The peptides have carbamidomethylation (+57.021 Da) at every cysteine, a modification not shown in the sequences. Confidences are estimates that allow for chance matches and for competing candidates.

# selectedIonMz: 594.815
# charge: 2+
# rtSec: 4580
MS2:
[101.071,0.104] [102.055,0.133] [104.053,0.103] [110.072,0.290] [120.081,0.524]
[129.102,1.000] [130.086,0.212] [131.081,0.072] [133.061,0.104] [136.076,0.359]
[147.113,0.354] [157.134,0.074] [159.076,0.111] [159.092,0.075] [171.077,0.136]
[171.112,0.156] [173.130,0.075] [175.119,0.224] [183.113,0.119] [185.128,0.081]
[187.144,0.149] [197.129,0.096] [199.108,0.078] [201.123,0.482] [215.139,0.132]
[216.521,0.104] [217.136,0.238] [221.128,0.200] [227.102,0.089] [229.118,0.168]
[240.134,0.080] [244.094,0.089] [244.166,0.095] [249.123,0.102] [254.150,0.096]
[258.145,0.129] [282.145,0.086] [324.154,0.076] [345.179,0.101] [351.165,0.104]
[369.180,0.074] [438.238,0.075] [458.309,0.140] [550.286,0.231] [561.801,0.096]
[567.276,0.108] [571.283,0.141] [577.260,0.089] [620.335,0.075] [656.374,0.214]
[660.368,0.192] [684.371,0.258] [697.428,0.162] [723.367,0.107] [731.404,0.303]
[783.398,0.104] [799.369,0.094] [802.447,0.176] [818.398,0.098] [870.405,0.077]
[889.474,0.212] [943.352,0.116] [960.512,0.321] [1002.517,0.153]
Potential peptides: {"EVASAASDGLLR": "99%"}
PTMs: none
Elemental formula: C49H85N15O19
Theoretical neutral mass: 1187.6146 Da
Matched intensity: 26%
Cleavages seen: 7 of 11
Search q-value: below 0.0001
Protein's organism: Homo sapiens
Precursor neutral mass: 1187.615 Da
Residues the ladder does not order: E1-V2, S7-D8, G9-L11
Ion assignments:
a1	102.055
y1	175.119
a2	201.123
b2	229.118
int(VAS-H2O)	240.134
int(VAS)	258.145
b3-H2O	282.145
b4-H2O	369.180
y4	458.309
y6	660.368
y7	731.404
y8	802.447
y9	889.474
y10	960.512

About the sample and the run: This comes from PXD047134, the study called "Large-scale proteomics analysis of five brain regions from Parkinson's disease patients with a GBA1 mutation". organism=Homo sapiens. Recorded for this sample: material: brain tissue; clinical group: idiopathic Parkinson's disease. The sample was digested using trypsin. Fragment spectra were generated by HCD and measured on Q Exactive HF.